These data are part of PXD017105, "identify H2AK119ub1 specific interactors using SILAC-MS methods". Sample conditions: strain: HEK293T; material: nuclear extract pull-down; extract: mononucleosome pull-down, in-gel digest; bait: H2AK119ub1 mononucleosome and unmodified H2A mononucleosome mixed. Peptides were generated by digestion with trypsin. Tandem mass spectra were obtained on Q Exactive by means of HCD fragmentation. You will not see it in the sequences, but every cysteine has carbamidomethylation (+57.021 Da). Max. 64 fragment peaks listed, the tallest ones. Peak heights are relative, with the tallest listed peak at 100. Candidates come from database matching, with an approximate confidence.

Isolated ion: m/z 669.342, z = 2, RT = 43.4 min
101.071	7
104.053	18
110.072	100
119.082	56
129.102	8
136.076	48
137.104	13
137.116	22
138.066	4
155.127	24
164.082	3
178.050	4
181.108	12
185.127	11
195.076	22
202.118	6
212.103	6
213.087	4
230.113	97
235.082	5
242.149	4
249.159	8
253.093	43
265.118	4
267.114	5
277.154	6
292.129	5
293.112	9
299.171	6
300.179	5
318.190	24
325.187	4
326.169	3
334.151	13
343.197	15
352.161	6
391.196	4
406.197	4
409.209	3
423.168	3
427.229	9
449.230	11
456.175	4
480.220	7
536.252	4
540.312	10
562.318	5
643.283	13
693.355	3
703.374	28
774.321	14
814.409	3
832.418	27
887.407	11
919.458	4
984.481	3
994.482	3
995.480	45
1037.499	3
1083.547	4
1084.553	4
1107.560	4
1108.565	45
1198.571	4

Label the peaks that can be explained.
y1	185.127
y2	299.171
y3	427.229
y4	540.312
y5	703.374
y6	832.418
y7	995.480
y8	1108.565
b2	230.113
b3	343.197
y6-H2O	814.409
b2-H2O	212.103
b2-NH3	213.087
b3-H2O	325.187
b3-NH3	326.169
a2	202.118
internal QL	242.149
internal LY-CO	249.159
internal YE-CO	265.118
internal LY	277.154
internal YE	293.112
internal LYE	406.197
internal YEY	456.175
imm(Q)	101.071
imm(Y)	136.076

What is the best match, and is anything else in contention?
TQLYEYLQNR[+10.0083]
Est. probability: 0.99

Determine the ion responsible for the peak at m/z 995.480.
The peak at m/z 995.480 is y7: the last 7 residues (YEYLQNR), charge 1+.

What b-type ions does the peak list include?
b2 and b3.

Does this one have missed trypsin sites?
No.